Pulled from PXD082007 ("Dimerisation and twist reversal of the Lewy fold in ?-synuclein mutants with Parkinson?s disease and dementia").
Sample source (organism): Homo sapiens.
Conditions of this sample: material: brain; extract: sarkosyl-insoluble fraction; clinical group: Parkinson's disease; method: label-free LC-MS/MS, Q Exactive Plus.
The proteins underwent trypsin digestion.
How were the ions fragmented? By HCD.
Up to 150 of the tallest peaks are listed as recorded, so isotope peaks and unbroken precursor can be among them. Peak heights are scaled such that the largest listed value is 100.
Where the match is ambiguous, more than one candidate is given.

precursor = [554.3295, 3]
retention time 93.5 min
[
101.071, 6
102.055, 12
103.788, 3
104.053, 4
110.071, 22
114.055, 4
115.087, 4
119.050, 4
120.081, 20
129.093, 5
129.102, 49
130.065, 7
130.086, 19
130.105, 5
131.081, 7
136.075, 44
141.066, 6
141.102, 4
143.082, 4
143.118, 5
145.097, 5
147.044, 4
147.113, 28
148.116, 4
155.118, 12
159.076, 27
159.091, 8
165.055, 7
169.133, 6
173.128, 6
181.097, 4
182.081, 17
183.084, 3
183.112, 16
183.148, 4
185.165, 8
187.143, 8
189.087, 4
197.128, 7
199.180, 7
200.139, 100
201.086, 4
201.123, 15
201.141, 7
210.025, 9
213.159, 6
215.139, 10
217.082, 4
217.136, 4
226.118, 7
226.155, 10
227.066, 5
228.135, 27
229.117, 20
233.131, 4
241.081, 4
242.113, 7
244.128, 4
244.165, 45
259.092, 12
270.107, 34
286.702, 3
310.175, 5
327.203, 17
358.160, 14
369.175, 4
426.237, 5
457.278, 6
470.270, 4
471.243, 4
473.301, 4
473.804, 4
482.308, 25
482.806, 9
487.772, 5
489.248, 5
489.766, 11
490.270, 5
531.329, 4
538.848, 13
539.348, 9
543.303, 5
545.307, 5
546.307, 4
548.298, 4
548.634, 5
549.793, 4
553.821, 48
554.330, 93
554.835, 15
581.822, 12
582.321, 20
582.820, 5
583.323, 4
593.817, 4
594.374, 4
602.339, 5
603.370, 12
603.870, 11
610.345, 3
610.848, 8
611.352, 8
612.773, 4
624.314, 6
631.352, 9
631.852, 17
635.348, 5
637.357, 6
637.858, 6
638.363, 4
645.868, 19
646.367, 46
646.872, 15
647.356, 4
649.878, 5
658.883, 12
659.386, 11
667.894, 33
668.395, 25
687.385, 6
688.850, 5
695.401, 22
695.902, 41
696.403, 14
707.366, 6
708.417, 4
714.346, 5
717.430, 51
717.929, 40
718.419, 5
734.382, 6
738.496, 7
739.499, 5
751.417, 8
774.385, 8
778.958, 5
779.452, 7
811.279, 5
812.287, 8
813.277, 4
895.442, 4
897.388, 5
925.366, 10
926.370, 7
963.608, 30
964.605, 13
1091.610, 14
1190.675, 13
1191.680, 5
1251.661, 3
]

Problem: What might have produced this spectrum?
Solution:
- NLVEELPQPRKIPK | 99%

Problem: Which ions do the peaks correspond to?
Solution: 147.11 y1 +K, 244.17 y2 +P, 738.50 y6, 963.61 y8 +PQ, 482.31 y8^2, 538.85 y9^2 +L, 603.37 y10^2 +E, 667.89 y11^2 +E, 717.43 y12^2 +V, 228.14 b2 +NL, 327.20 b3 +V, 129.10 y1-18, 130.09 y1-17, 226.16 y2-18, 658.88 y11-18^2, 708.42 y12-18^2, 310.18 b3-17, 200.14 a2, 554.33 precursor^3, 358.16 internal VEE, 471.24 internal LVEE, 101.07 imm Q, 102.06 imm E, 130.11 y1-18 isotope, 148.12 y1 isotope, 201.14 a2 isotope, 482.81 y8^2 isotope, 539.35 y9^2 isotope, 603.87 y10^2 isotope, 659.39 y11-18^2 isotope, 668.40 y11^2 isotope, 717.93 y12^2 isotope, 739.50 y6 isotope, 964.61 y8 isotope

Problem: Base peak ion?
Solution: The ion a2 gives the peak at m/z 200.139; it corresponds to the first 2 residues (NL), charge 1+, minus CO.